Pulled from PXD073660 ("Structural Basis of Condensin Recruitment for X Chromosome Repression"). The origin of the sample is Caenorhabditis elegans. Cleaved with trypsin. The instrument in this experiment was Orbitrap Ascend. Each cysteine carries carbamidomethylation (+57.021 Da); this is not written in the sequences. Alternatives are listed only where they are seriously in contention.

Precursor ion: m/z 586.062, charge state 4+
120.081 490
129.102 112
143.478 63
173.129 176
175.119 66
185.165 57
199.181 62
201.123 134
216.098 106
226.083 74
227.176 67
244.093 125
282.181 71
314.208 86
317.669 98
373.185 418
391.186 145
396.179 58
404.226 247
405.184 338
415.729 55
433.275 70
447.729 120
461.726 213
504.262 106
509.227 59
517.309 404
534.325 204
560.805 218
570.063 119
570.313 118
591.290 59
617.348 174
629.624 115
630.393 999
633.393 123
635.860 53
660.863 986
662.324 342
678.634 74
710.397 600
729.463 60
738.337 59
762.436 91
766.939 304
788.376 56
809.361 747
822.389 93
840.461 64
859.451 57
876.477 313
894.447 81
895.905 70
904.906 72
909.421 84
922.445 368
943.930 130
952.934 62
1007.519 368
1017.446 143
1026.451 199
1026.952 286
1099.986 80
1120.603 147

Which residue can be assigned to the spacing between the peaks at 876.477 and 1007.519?
The spacing comes out at 131.042. That corresponds to methionine (M), residue mass 131.040.

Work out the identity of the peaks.
433.28: y(4)+
534.33: y(5)+
633.39: y(6)+
762.44: y(7)+
876.48: y(8)+
1007.52: y(9)+
504.26: y(9)++
1120.60: y(10)+
560.81: y(10)++
617.35: y(11)++
660.86: y(12)++
710.40: y(13)++
766.94: y(14)++
840.46: y(15)++
591.29: b(5)+
662.32: b(6)+
809.36: b(7)+
405.18: b(7)++
922.45: b(8)+
461.73: b(8)++
859.45: y(8)-NH3+
396.18: b(7)-H2O++
129.10: a(2)+
894.45: a(8)+
570.06: precursor-CH4SO++++
173.13: internal SL-CO
199.18: internal LL-CO
201.12: internal SL
227.18: internal LL
314.21: internal SLL
570.31: precursor-CH4SO++++ M+1

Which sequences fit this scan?
GVRDYAM(ox)IVSLLMNEVTSAKK
Assignment confidence: 0.99
Apparently also in the isolation window: NESGEDHSVDVELVHAVSM(ox)FVILTQR, 5+, precursor 586.29. Ions: y(1)+ 175.12, b(2)+ 244.09, y(3)+ 404.23, y(4)+ 517.31, y(5)+ 630.39, y(6)+ 729.46